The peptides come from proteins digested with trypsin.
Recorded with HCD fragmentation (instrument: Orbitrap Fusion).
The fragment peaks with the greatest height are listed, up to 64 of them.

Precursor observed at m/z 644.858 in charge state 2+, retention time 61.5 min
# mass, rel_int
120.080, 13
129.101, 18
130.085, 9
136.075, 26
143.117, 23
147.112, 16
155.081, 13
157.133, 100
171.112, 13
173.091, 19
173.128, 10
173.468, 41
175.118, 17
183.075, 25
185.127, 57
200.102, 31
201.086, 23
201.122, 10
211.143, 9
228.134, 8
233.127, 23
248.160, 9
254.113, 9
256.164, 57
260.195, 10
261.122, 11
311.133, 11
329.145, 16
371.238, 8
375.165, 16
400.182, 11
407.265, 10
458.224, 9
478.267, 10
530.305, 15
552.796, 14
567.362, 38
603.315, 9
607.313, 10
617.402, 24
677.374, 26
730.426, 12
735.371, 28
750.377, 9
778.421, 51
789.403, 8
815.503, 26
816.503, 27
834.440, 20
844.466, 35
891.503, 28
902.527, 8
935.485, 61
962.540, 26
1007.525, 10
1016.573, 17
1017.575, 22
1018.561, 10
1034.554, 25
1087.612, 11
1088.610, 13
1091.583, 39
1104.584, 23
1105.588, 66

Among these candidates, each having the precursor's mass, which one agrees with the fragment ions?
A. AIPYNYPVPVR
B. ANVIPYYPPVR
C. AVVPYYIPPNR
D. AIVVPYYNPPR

The peptide is AIPYNYPVPVR (A).

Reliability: 0.99
Assignments:
m/z 136.075: Imm-Y
m/z 157.133: a2
m/z 175.118: y1
m/z 185.127: b2
m/z 371.238: y3
m/z 375.165: internal PYN
m/z 552.796: y9^2
m/z 567.362: y5
m/z 730.426: y6
m/z 844.466: y7
m/z 1007.525: y8
m/z 1104.584: y9
Probably mixed in: EAAGGSPTPLFLK (2+), giving y1 147.112, b2 201.086, y2 260.195, b4 329.145, y3 407.265, y5 617.402, y7 815.503, y8 902.527, y10 1016.573, y11 1087.612